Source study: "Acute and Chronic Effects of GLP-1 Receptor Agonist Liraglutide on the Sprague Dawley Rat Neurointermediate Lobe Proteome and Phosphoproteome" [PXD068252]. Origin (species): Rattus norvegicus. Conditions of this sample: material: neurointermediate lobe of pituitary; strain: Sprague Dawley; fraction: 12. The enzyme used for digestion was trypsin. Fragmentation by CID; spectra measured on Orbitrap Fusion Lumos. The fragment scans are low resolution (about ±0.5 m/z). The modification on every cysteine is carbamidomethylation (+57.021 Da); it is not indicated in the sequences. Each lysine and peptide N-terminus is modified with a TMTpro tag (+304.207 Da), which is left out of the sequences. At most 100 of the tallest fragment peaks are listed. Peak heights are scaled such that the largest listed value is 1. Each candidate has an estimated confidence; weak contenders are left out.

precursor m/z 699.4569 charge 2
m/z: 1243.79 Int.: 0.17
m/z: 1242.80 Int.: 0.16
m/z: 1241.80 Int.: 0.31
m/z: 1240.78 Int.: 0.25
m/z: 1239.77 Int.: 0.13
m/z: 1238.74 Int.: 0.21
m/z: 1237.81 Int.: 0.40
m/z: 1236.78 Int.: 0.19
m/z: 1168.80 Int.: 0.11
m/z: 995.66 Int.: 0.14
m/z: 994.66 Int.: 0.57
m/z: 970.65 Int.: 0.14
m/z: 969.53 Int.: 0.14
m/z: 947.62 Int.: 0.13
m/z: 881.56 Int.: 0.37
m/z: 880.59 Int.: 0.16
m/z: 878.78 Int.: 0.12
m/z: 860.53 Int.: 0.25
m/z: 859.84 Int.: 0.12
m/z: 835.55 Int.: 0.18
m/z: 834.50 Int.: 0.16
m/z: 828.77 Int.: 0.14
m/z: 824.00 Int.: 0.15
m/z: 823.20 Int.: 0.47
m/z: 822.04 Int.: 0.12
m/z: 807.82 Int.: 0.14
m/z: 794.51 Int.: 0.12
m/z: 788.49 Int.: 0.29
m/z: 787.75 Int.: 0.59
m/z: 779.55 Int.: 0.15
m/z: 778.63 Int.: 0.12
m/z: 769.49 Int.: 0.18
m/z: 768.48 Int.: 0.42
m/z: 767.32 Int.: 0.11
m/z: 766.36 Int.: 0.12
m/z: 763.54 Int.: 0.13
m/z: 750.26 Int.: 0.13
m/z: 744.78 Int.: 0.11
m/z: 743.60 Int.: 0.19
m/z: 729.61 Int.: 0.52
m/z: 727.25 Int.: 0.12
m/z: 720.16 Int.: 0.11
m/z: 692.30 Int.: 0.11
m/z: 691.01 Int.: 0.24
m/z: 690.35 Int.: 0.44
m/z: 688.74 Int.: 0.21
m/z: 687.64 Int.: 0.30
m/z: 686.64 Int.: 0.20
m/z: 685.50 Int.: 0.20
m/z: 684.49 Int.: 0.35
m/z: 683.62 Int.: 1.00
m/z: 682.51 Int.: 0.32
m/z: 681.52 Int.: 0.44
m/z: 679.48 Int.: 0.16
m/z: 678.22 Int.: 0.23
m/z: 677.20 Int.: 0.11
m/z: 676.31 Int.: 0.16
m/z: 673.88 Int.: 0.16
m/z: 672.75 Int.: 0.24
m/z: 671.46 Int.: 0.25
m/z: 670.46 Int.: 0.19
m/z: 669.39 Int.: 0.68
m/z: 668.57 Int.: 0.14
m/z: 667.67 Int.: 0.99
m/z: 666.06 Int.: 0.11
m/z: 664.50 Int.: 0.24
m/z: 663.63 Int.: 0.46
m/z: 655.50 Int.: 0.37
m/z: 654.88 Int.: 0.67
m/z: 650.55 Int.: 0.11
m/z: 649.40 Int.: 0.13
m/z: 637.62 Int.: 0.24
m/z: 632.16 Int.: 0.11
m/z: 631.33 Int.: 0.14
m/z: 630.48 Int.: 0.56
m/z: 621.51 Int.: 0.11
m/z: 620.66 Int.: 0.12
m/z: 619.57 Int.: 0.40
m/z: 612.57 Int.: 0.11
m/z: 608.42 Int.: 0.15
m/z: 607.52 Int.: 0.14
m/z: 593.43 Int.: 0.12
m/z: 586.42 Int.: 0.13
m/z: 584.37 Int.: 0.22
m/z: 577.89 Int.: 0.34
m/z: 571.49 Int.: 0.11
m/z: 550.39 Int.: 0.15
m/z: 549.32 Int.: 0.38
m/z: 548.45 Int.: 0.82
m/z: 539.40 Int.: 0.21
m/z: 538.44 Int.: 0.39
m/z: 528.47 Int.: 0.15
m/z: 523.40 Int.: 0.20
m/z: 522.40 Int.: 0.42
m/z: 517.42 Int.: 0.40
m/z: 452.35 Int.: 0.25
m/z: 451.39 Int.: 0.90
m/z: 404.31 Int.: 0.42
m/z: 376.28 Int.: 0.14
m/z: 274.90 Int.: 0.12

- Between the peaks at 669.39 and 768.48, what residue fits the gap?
  With a residue mass of 99.07, valine (V) matches the gap of 99.09.

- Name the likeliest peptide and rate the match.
  * VLLVMSK - firm, 99%

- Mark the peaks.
  451.39 y1, 538.44 y2, 669.39 y3, 768.48 y4, 881.56 y5, 994.66 y6, 404.31 b1, 517.42 b2, 630.48 b3, 729.61 b4, 860.53 b5, 947.62 b6, 612.57 b3-H2O, 376.28 a1, 690.35 precursor-H2O²⁺, 452.35 y1 iso1, 631.33 b3 iso1, 670.46 y3 iso1, 769.49 y4 iso1, 995.66 y6 iso1